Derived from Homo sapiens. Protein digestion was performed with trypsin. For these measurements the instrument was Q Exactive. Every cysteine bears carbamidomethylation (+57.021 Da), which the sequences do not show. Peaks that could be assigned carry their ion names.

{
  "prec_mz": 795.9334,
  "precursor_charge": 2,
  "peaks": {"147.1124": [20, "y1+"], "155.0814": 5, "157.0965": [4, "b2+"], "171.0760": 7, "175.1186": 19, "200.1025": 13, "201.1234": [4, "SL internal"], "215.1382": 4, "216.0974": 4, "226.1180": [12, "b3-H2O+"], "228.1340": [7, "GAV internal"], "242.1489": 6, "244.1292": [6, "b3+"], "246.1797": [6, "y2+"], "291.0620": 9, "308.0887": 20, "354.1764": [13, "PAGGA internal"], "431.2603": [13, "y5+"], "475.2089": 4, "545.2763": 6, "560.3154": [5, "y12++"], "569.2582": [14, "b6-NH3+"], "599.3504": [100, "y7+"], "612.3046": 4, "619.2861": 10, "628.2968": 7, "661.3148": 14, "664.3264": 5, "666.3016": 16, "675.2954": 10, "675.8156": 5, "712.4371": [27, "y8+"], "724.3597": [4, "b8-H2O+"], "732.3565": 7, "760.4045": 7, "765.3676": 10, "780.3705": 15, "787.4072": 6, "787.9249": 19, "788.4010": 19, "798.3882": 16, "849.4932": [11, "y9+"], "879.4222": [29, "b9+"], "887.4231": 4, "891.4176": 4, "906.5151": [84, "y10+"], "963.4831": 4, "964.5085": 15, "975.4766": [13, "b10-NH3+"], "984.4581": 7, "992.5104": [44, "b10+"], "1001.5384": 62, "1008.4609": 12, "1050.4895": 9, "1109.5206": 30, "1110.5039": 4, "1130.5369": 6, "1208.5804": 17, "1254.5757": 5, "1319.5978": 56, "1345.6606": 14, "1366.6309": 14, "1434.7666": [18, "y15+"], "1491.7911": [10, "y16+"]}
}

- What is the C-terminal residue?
  Lysine (K).

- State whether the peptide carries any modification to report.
  Nope.

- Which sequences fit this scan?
  VGSLDNVGHLPAGGAVK [secure]

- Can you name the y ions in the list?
  y1, y2, y5, y7, y8, y9, y10, y12, y15 and y16.

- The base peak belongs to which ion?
  What appears at m/z 599.3504 is y7+, namely the last 7 residues (PAGGAVK), charge 1+.

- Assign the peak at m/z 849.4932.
  m/z 849.4932: y9+, the last 9 residues (HLPAGGAVK), charge 1+.

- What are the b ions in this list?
  b2, b3, b9 and b10.